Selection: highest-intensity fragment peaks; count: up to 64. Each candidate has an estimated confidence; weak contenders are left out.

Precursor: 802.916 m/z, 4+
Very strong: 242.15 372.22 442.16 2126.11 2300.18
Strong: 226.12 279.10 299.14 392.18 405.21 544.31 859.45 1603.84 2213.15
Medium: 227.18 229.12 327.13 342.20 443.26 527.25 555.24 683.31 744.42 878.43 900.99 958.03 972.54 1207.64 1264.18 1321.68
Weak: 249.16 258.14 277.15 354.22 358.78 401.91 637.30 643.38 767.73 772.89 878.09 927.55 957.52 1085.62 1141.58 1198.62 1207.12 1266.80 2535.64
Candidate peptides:
  (cam)-ALYYDLISSPDIHGTYKELLDTVTAPQK 65%
  other 35%
Precursor neutral mass: 3207.635 Da
Explained peaks:
  226.12 int. PQ
  227.18 int. LI
  229.12 int. DL
  242.15 b2
  258.14 y2-NH3
  279.10 int. YD
  299.14 int. YY-CO
  327.13 int. YY
  342.20 int. DLI
  354.22 y3-H2O
  372.22 y3
  392.18 int. YDL
  405.21 b3
  442.16 int. YYD
  443.26 y4
  544.31 y5
  555.24 int. LYYD
  643.38 y6
  683.31 b5
  744.42 y7
  859.45 y8
  900.99 y16²⁺
  957.52 y17²⁺
  958.03 y17²⁺ iso1
  972.54 y9
  1085.62 y10
  1141.58 y21-H2O²⁺
  1198.62 y22-NH3²⁺
  1207.12 y22²⁺
  2126.11 y19
  2213.15 y20
  2300.18 y21

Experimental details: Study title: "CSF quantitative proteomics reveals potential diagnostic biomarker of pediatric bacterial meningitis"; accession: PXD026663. The analysed material came from Homo sapiens. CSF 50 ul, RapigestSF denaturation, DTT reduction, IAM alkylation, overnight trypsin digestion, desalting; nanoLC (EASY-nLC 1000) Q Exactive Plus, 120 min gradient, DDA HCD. Sample details: material: cerebrospinal fluid. The digestion used trypsin. The peak lists were processed by MaxQuant, which moves fragments of known charge to their 1+ m/z.